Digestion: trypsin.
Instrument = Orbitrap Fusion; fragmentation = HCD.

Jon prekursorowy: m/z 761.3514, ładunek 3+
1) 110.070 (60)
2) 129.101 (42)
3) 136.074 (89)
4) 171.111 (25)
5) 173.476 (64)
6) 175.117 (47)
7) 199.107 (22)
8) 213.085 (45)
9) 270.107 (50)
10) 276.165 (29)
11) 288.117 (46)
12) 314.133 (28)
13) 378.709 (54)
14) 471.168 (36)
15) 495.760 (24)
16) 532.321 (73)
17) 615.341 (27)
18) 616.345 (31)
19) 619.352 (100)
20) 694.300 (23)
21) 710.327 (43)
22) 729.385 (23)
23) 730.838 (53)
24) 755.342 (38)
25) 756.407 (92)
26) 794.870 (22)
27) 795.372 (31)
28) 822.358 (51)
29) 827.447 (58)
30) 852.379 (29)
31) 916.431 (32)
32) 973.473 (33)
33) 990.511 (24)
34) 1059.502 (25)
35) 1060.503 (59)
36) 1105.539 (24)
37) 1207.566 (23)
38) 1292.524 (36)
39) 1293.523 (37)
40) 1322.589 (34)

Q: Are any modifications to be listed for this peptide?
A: Yes, as follows: acetylation on the N-terminus.

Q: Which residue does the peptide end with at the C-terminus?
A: Arginine, written R.

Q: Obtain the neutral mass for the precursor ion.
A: M = (m/z − 1.00728) × 3 = 2281.032 Da.

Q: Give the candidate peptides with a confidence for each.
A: (ac)-TSGYKDGAPEEDYAHSPFIR
Confidence in the match: 99%
Competing matches: none in contention

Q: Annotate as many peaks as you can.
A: 619.352 -> y5+, 756.407 -> y6+, 136.074 -> immonium Y, 532.321 -> y4+, 110.070 -> immonium H, 827.447 -> y7+, 378.709 -> y6++, 730.838 -> y12++, 822.358 -> b8+, 270.107 -> b3-H2O+, 175.117 -> y1+, 288.117 -> b3+, 213.085 -> b2-H2O+, 755.342 -> parent-H2O+++, 1293.523 -> b12+ 13C, 471.168 -> internal-PEED, 1292.524 -> b12+, 973.473 -> y8-NH3+, 916.431 -> y16++, 795.372 -> y14++ 13C, 852.379 -> y15++, 990.511 -> y8+, 1105.539 -> y9+, 495.760 -> y8++, 694.300 -> b6+, 794.870 -> y14++
Apparently also in the isolation window: TPDFSNENPLETR, 2+, precursor 760.36. Ions: 199.107 -> b2+, 276.165 -> y2+, 314.133 -> b3+, 615.341 -> y5+, 729.385 -> y6+, 1059.502 -> y9+